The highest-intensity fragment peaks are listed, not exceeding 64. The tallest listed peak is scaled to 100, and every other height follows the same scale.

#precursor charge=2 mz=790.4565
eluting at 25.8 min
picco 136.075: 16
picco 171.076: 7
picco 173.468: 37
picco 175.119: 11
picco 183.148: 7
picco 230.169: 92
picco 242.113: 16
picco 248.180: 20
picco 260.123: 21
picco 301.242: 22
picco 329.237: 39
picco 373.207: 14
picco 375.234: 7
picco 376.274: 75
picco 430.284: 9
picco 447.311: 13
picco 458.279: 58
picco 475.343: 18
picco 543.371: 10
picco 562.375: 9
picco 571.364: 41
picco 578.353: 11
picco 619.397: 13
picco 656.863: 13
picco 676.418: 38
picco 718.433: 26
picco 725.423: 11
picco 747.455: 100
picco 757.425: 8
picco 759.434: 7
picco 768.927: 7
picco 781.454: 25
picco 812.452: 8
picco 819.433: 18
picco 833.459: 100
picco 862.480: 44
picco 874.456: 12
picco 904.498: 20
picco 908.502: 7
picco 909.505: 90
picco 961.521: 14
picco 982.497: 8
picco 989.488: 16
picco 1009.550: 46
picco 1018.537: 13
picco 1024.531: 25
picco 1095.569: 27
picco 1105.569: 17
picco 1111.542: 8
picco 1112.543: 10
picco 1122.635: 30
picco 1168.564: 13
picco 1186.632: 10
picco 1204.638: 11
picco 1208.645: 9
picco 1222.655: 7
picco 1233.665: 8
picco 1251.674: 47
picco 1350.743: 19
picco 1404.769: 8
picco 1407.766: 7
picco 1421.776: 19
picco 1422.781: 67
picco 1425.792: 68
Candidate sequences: {"(tmt)-VELFN(deam)AGGSVK(tmt)": "99%"}
PTMs: a TMT 6/10/11-plex tag on the N-terminus, deamidation on N5 and a TMT 6/10/11-plex tag on K11; Molecular formula: C66[13C]8H120N14[15N]2O21; Error: -2.4 ppm; Share of listed intensity explained: 58%; Bond coverage: 10 of 10; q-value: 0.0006; From protein: Cystathionine beta-synthase (CTHT_0022050, G0S402); Residues whose order the peaks leave open: none
Annotation: y(6) (747.46) | b(5) (833.46) | tag ion (230.17) | y(1) (376.27) | b(2) (458.28) | y(10) (1251.67) | y(8) (1009.55) | y(7) (862.48) | b(3) (571.36) | b(1) (329.24) | y(5) (676.42) | y(9) (1122.64) | b(4) (718.43) | precursor-18^2 (781.45) | a(1) (301.24) | b(6) (904.50) | y(2) (475.34) | b(9) (1105.57) | b(7) (961.52) | y(4) (619.40) | b(8) (1018.54) | b(10) (1204.64) | a(3) (543.37) | b(10)-18 (1186.63) | a(2) (430.28) | y(3) (562.38) | y(10)-18 (1233.67)

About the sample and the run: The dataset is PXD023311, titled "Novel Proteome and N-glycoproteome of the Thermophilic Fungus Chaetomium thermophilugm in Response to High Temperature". Taxon: Thermochaetoides thermophila. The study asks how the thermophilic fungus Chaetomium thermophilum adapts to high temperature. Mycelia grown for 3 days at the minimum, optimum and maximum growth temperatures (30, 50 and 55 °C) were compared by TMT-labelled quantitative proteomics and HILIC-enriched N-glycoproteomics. Mycelium ground in liquid nitrogen, phenol extraction, trypsin digestion, TMT-10plex labelling, high-pH reversed-phase fractionation; HILIC glycopeptide enrichment with PNGase F deglycosylation; nanoLC-MS/MS data-dependent acquisition on Orbitrap. Conditions of this sample: strain: CGMCC 3.17990; material: mycelium; medium: CCM medium; time: 3 days growth; temperature: 30, 50 and 55 °C mixed in one TMT set; fraction: 3. Proteins were digested with trypsin. The instrument was Q Exactive Plus, and the fragmentation method was HCD.